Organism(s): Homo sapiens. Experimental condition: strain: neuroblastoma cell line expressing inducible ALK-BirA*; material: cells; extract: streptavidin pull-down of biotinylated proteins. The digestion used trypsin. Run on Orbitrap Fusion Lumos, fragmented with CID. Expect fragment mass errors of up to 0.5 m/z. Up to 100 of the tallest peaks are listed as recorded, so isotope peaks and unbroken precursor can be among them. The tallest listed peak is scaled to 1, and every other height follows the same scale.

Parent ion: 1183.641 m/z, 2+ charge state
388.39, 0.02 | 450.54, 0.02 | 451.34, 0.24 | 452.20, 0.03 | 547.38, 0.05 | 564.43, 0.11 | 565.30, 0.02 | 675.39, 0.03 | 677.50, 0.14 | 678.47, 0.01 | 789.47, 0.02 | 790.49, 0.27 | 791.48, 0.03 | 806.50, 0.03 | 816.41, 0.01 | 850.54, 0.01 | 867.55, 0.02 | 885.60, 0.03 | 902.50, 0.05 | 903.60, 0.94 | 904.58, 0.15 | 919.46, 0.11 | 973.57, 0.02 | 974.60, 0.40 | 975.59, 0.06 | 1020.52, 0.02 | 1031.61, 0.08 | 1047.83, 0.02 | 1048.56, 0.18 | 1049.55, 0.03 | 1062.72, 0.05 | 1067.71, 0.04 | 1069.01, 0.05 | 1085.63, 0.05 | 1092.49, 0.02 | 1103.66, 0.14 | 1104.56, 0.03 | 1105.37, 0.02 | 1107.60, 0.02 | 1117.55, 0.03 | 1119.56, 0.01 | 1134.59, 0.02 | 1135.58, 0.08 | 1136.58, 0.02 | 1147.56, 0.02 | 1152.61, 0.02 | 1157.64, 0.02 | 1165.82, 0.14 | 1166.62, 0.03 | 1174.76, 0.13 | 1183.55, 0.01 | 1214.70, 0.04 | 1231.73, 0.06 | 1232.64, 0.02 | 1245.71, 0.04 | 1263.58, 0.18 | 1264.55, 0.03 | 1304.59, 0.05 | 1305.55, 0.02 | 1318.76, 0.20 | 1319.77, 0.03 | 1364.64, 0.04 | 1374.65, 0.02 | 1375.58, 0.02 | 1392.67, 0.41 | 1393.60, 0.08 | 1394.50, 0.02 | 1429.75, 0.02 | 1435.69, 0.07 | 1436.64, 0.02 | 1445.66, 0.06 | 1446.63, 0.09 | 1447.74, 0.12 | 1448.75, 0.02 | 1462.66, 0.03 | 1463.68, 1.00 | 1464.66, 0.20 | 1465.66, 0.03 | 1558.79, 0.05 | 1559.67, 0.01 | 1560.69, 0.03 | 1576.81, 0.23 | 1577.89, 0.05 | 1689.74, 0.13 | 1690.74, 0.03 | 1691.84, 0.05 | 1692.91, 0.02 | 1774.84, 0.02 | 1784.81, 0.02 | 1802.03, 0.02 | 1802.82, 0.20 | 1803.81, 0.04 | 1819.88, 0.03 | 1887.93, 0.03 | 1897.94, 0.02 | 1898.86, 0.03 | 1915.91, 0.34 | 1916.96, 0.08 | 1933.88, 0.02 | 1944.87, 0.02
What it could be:
- K[+304.2071]NQDEESQEAPELLK[+304.2071], 95%
Mods: a TMTpro tag on K1 and a TMTpro tag on K15
Molecular formula: C89[13C]14H170N22[15N]4O36
Calculated mass: 2365.2622 Da
Share of listed intensity explained: 88%
Bonds covered: 13 of 14
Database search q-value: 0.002
Order not shown by the fragments: K1-N2
Fragment assignments: 451.34 y1 +K[+304.2071], 564.43 y2 +L, 677.50 y3 +L, 806.50 y4 +E, 903.60 y5 +P, 974.60 y6 +A, 1103.66 y7 +E, 1231.73 y8 +Q, 1318.76 y9 +S, 1447.74 y10 +E, 1576.81 y11 +E, 1691.84 y12 +D, 1819.88 y13 +Q, 675.39 b3 +K[+304.2071]NQ, 790.49 b4 +D, 919.46 b5 +E, 1048.56 b6 +E, 1135.58 b7 +S, 1263.58 b8 +Q, 1392.67 b9 +E, 1463.68 b10 +A, 1560.69 b11 +P, 1689.74 b12 +E, 1802.82 b13 +L, 1915.91 b14 +L, 885.60 y5-H2O, 1085.63 y7-H2O, 1214.70 y8-NH3, 1429.75 y10-H2O, 1558.79 y11-H2O, 902.50 b5-NH3, 1031.61 b6-NH3, 1117.55 b7-H2O, 1245.71 b8-H2O, 1374.65 b9-H2O, 1445.66 b10-H2O, 1446.63 b10-NH3, 1897.94 b14-H2O, 1898.86 b14-NH3, 1364.64 a9, 1435.69 a10, 1887.93 a14, 1174.76 p-H2O²⁺, 452.20 y1 13C, 565.30 y2 13C, 678.47 y3 13C, 791.48 b4 13C, 904.58 y5 13C, 975.59 y6 13C, 1049.55 b6 13C, 1104.56 y7 13C, 1136.58 b7 13C, 1232.64 y8 13C, 1264.55 b8 13C, 1319.77 y9 13C, 1393.60 b9 13C, 1448.75 y10 13C, 1464.66 b10 13C, 1559.67 y11-H2O 13C, 1577.89 y11 13C, 1690.74 b12 13C, 1692.91 y12 13C, 1803.81 b13 13C